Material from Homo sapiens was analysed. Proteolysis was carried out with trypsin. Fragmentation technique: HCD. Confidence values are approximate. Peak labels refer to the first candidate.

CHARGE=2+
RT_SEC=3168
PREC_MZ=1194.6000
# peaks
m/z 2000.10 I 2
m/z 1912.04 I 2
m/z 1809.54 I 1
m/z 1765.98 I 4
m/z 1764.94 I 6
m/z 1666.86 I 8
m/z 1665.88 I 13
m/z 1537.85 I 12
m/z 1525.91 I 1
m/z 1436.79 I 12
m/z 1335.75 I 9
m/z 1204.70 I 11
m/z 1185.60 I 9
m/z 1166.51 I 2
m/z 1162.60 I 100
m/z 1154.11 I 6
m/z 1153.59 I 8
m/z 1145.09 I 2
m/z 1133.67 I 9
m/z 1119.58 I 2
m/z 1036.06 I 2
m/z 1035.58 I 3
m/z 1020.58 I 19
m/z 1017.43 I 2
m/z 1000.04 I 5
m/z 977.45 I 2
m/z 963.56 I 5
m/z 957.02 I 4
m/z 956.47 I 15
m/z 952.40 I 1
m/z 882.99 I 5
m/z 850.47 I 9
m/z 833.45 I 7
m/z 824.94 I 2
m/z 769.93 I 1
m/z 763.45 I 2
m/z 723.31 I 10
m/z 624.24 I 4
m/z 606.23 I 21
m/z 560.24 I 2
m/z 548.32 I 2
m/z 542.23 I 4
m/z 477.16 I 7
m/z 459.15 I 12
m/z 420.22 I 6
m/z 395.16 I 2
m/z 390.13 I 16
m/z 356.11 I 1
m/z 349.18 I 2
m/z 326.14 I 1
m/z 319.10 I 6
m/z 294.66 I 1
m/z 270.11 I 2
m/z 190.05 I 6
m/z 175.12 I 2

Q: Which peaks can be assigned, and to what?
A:
- parent-CH4SO(2+), 1162.60
- b5-H2O, 606.23
- y10, 1020.58
- b3, 390.13
- y16, 1665.88
- b4-H2O, 459.15
- y15, 1537.85
- y14, 1436.79
- y12, 1204.70
- b6, 723.31
- parent-H2O(2+), 1185.60
- y13, 1335.75
- y11, 1133.67
- y8, 850.47
- b4, 477.16
- y16(2+), 833.45
- b2, 319.10
- y4, 420.22
- y17, 1764.94
- b1, 190.05
- y17(2+), 882.99
- y9, 963.56
- y19(2+), 1000.04
- b5, 624.24
- b5-CH4SO, 560.24
- y16-NH3(2+), 824.94
- b10-H2O, 1166.51
- y3, 349.18
- y7, 763.45
- y1, 175.12
- y18, 1912.04
- y5, 548.32
- b3-CH4SO, 326.14
- b8, 952.40

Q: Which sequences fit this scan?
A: (ac)-M(ox)EASFVQTTMALGLSSKKASSR
Confidence: almost certain

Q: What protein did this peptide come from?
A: RUN domain-containing protein 3A (RUNDC3A, Q59EK9), residues 1 to 22.

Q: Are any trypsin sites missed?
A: Missed after K17 and K18; count 2.

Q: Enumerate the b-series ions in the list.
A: b1, b2, b3, b4, b5, b6 and b8.

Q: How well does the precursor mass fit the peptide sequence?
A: The theoretical m/z is 1194.5985, which gives an error of +1.2 ppm.